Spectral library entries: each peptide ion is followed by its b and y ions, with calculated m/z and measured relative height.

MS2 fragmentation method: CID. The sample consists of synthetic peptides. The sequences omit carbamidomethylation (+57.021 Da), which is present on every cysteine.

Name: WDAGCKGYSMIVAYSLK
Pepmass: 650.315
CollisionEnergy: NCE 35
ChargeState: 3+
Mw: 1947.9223
mass_to_charge: [824.415, 680.371, 680.398, 635.273, 581.329, 793.482, 788.897, 881.929, 510.292, 578.731, 720.326, 302.114, 1156.455, 924.522, 845.374, 1011.554, 684.807, 590.203, 938.383, 801.858, 347.229, 397.245, 373.151, 718.298, 616.323, 1025.415, 513.211, 760.386, 506.281, 340.703, 469.695, 901.916, 1269.539, 260.197, 1231.639, 430.172, 775.319, 388.163, 1174.618, 291.168, 1439.645, 1519.765, 1359.734]
height: [100, 83, 83, 42, 42, 35, 29, 24, 22, 19, 12, 10, 10, 8, 7, 7, 6, 6, 6, 5, 5, 5, 5, 5, 4, 4, 4, 4, 4, 2, 2, 2, 2, 2, 1, 1, 1, 1, 1, 1, 1, 1, 1]
ann: ["y15²⁺", "y12²⁺", "y6", "b11²⁺", "y5", "y7", "y14²⁺", "y16²⁺", "y4", "b10²⁺", "b13²⁺", "b2", "b10", "y8", "b15²⁺", "y9", "b12²⁺", "b5", "b8", "b14²⁺", "y3", "y7²⁺", "b3", "b6", "y11²⁺", "b9", "b9²⁺", "y13²⁺", "y9²⁺", "y6²⁺", "b8²⁺", "b16²⁺", "b11", "y2", "y11", "b4", "b7", "b7²⁺", "y10", "y5²⁺", "b13", "y13", "y12"]

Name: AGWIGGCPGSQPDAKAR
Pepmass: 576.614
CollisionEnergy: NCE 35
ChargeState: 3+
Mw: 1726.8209
mass_to_charge: [650.807, 707.349, 315.145, 428.229, 622.296, 485.251, 513.770, 593.785, 800.388, 702.303, 542.272, 657.368, 329.188, 560.315, 828.899, 445.288, 1071.468, 799.356, 436.733, 465.244, 223.148, 943.409, 246.156, 1026.533, 777.362, 393.217, 374.251, 785.426, 856.377, 1354.584, 280.661, 175.119, 929.480, 1482.679]
height: [100, 40, 17, 13, 11, 6, 5, 3, 1, 1, 1, 1, 1, 1, 1, 1, 1, 1, 1, 1, 1, 1, 1, 1, 1, 1, 1, 1, 1, 1, 1, 1, 1, 1]
ann: ["y13²⁺", "y14²⁺", "b3", "b4", "y12²⁺", "b5", "y10²⁺", "y11²⁺", "y15²⁺", "b7", "b6", "y6", "y6²⁺", "y5", "y16²⁺", "y4", "b11", "b8", "y8²⁺", "y9²⁺", "y4²⁺", "b10", "y2", "y10", "b16²⁺", "y7²⁺", "y3", "y7", "b9", "b14", "y5²⁺", "y1", "y9", "b15"]

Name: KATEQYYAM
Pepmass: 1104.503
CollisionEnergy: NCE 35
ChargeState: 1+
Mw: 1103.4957
mass_to_charge: [955.452, 884.415, 721.352, 558.288, 430.230, 675.281, 976.408, 905.371, 547.222, 804.323, 384.159]
height: [100, 70, 31, 8, 4, 3, 2, 1, 1, 1, 1]
ann: ["b8", "b7", "b6", "b5", "b4", "y5", "y8", "y7", "y4", "y6", "y3"]

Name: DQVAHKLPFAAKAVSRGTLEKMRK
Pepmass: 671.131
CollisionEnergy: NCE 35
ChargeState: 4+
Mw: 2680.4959
mass_to_charge: [688.396, 630.696, 945.541, 780.455, 652.877, 756.776, 752.443, 823.480, 787.962, 1002.083, 689.385, 653.867, 711.089, 244.093, 792.436, 589.819, 626.683, 793.770, 679.352, 554.301, 551.257, 598.345, 603.343, 845.804, 738.920, 562.349, 804.476, 707.392, 573.993, 343.161, 549.323, 860.486, 1066.130, 782.436, 897.014, 691.392, 501.964, 227.122, 414.198, 396.722, 518.782, 889.489, 434.254, 962.545, 1036.557, 1178.632, 459.266, 905.524, 1060.584, 492.949, 888.997, 939.521, 445.248, 373.554, 436.247, 231.135, 559.827, 1107.595, 402.564, 340.180, 321.520, 393.549, 346.191, 346.200, 481.776, 297.168, 453.265, 303.214, 302.513, 276.132, 268.830, 1124.632, 1268.203, 1205.678, 1118.646, 1134.660, 1219.713, 1375.784, 1377.764, 1304.747]
height: [100, 100, 91, 91, 84, 81, 70, 58, 54, 50, 45, 41, 35, 34, 29, 28, 23, 21, 21, 20, 20, 18, 18, 16, 16, 16, 16, 15, 14, 14, 14, 13, 12, 11, 11, 11, 11, 10, 9, 9, 9, 8, 7, 7, 7, 7, 7, 7, 6, 6, 6, 6, 6, 6, 5, 5, 5, 4, 4, 4, 4, 3, 3, 3, 3, 3, 3, 2, 2, 2, 2, 1, 1, 1, 1, 1, 1, 1, 1, 1]
ann: ["y12²⁺", "y17³⁺", "y17²⁺", "y21³⁺", "y11²⁺", "y20³⁺", "y13²⁺", "y15²⁺", "y14²⁺", "y18²⁺", "b13²⁺", "b12²⁺", "y19³⁺", "b2", "b7", "b11²⁺", "b18³⁺", "b22³⁺", "b6", "b10²⁺", "b5", "y16³⁺", "y10²⁺", "b23³⁺", "b14²⁺", "y4", "y6", "b20³⁺", "b16³⁺", "b3", "y15³⁺", "b16²⁺", "y19²⁺", "b15²⁺", "y16²⁺", "y5", "y13³⁺", "b6³⁺", "b4", "b7²⁺", "b9²⁺", "b8", "y3", "y8", "b9", "b11", "y12³⁺", "y7", "b20²⁺", "b14³⁺", "b17²⁺", "b18²⁺", "b8²⁺", "y9³⁺", "b12³⁺", "y5³⁺", "y9²⁺", "b10", "y10³⁺", "b6²⁺", "y8³⁺", "b11³⁺", "b9³⁺", "y5²⁺", "y8²⁺", "b8³⁺", "y7²⁺", "y2", "y7³⁺", "b5²⁺", "y6³⁺", "b21²⁺", "b23²⁺", "y10", "y9", "y20²⁺", "y22²⁺", "y12", "b13", "y11"]

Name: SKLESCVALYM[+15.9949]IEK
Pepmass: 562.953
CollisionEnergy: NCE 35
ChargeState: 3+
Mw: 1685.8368
mass_to_charge: [699.338, 770.873, 812.422, 438.218, 494.760, 883.459, 389.239, 875.429, 545.293, 442.233, 804.392, 706.352, 536.275, 406.715, 402.700, 649.810, 705.324, 350.173, 458.261, 491.768, 216.134, 988.513, 576.292, 276.155, 615.299, 736.362, 329.218, 353.165, 679.820, 800.410, 982.528, 1151.577, 268.641, 195.123, 1298.612, 273.150, 1142.558, 165.113]
height: [100, 99, 63, 60, 43, 38, 31, 29, 28, 25, 25, 22, 21, 19, 17, 15, 14, 13, 11, 10, 9, 8, 7, 7, 7, 5, 5, 4, 3, 2, 2, 1, 1, 1, 1, 1, 1, 1]
ann: ["y5", "b13²⁺", "y6", "b8²⁺", "b9²⁺", "y7", "y3", "b8", "b5", "y7²⁺", "b7", "b12²⁺", "y4", "y6²⁺", "b7²⁺", "b11²⁺", "b6", "y5²⁺", "b4", "y8²⁺", "b2", "b9", "b10²⁺", "y2", "y10²⁺", "y12²⁺", "b3", "b6²⁺", "y11²⁺", "y13²⁺", "y8", "b10", "y4²⁺", "y3²⁺", "b11", "b5²⁺", "y9", "b3²⁺"]

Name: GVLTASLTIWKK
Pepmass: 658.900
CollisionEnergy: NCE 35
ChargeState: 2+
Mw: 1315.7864
mass_to_charge: [580.856, 875.535, 946.572, 1047.620, 524.313, 675.419, 461.287, 788.503, 630.390, 574.371, 1160.704, 473.790, 371.229, 642.382, 529.298, 275.208, 270.181, 442.266, 438.271, 1042.593, 743.430, 856.514, 1170.688, 1259.772]
height: [100, 65, 54, 45, 37, 26, 22, 21, 19, 16, 12, 10, 9, 8, 8, 7, 7, 6, 4, 3, 2, 2, 2, 1]
ann: ["y10²⁺", "y7", "y8", "y9", "y9²⁺", "y5", "y3", "y6", "y11²⁺", "y4", "y10", "y8²⁺", "b4", "b7", "b6", "y2", "b3", "b5", "y7²⁺", "b10", "b8", "b9", "b11", "y11"]

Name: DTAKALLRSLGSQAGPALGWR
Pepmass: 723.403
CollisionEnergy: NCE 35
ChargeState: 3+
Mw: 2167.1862
mass_to_charge: [876.997, 841.478, 756.415, 784.936, 941.044, 699.394, 827.452, 976.563, 671.378, 1099.564, 706.896, 418.220, 728.394, 487.251, 531.304, 735.407, 955.511, 869.520, 600.335, 997.545, 602.341, 350.200, 1042.543, 956.552, 521.775, 535.322, 607.349, 563.833, 1126.658, 819.452, 1069.636, 1299.680, 416.214, 1213.690, 650.344, 713.419, 904.505, 378.711, 1212.648, 478.259, 478.780, 361.198, 1469.807, 288.119, 1412.786, 783.934, 414.230, 1341.749, 217.082, 357.213, 244.129, 435.264, 266.156, 1455.781, 1637.897]
height: [100, 92, 60, 48, 43, 39, 38, 19, 15, 15, 12, 11, 8, 8, 8, 8, 7, 6, 6, 5, 5, 5, 5, 5, 5, 5, 5, 5, 4, 4, 3, 3, 3, 3, 2, 2, 2, 2, 2, 1, 1, 1, 1, 1, 1, 1, 1, 1, 1, 1, 1, 1, 1, 1, 1]
ann: ["y17²⁺", "y16²⁺", "y7", "y15²⁺", "y18²⁺", "y6", "y8", "y19²⁺", "b13²⁺", "y11", "b14²⁺", "y3", "y14²⁺", "b5", "y4", "b15²⁺", "y9", "b8", "b6", "b20²⁺", "y5", "y6²⁺", "y10", "b9", "y10²⁺", "b10²⁺", "b12²⁺", "b11²⁺", "b11", "b17²⁺", "b10", "y13", "b4", "b12", "y13²⁺", "b7", "b19²⁺", "y7²⁺", "y12", "y9²⁺", "b9²⁺", "y2", "b15", "b3", "b14", "b16²⁺", "y8²⁺", "b13", "b2", "b7²⁺", "b5²⁺", "b8²⁺", "y4²⁺", "y14", "b17"]

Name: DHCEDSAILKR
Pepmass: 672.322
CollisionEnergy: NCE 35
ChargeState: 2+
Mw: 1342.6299
mass_to_charge: [614.809, 1091.551, 657.193, 687.451, 253.093, 931.521, 802.478, 546.279, 542.166, 416.298, 600.419, 928.346, 1041.431, 413.124, 1169.526, 529.382, 815.262, 303.214, 521.219, 466.264, 744.225, 344.229, 329.100, 464.677]
height: [100, 45, 32, 32, 20, 17, 16, 14, 11, 11, 10, 9, 8, 7, 6, 6, 5, 5, 3, 2, 2, 1, 1, 1]
ann: ["y10²⁺", "y9", "b5", "y6", "b2", "y8", "y7", "y9²⁺", "b4", "y3", "y5", "b8", "b9", "b3", "b10", "y4", "b7", "y2", "b9²⁺", "y8²⁺", "b6", "y6²⁺", "b5²⁺", "b8²⁺"]

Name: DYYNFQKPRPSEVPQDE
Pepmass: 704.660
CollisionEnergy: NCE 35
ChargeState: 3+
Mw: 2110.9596
mass_to_charge: [812.891, 925.447, 488.199, 982.961, 763.357, 263.087, 917.442, 861.418, 587.267, 655.320, 831.331, 606.793, 641.325, 803.342, 556.204, 442.161, 900.395, 778.889, 391.146, 577.278, 279.098, 959.426, 716.310, 698.836, 1056.479, 1056.496, 1153.548, 1281.643, 705.355, 480.217, 1212.580]
height: [100, 31, 27, 14, 5, 3, 3, 2, 2, 1, 1, 1, 1, 1, 1, 1, 1, 1, 1, 1, 1, 1, 1, 1, 1, 1, 1, 1, 1, 1, 1]
ann: ["b13²⁺", "b15²⁺", "y4", "b16²⁺", "b12²⁺", "y2", "y15²⁺", "b14²⁺", "y5", "b10²⁺", "b6", "b9²⁺", "y11²⁺", "y7", "b4", "b3", "y8", "y13²⁺", "y3", "y10²⁺", "b2", "b7", "y6", "b11²⁺", "b8", "y9", "y10", "y11", "y12²⁺", "b7²⁺", "b9"]

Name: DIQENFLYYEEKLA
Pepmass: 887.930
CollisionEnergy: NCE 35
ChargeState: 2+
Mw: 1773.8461
mass_to_charge: [843.406, 752.383, 915.446, 1023.478, 860.415, 1186.542, 1444.627, 786.864, 747.331, 589.319, 773.875, 1028.530, 1572.722, 1315.584, 830.417, 460.277, 331.234, 1289.641, 1418.684, 1175.598, 600.262, 486.219, 357.177, 645.324, 1546.742, 458.227, 588.303, 1685.806]
height: [100, 68, 50, 47, 44, 39, 37, 33, 31, 30, 27, 27, 22, 21, 16, 14, 13, 12, 12, 12, 8, 7, 5, 3, 2, 2, 1, 1]
ann: ["b13²⁺", "y6", "y7", "b8", "b7", "b9", "b11", "b12²⁺", "b6", "y5", "y12²⁺", "y8", "b12", "b10", "y13²⁺", "y4", "y3", "y10", "y11", "y9", "b5", "b4", "b3", "y10²⁺", "y12", "y7²⁺", "y9²⁺", "b13"]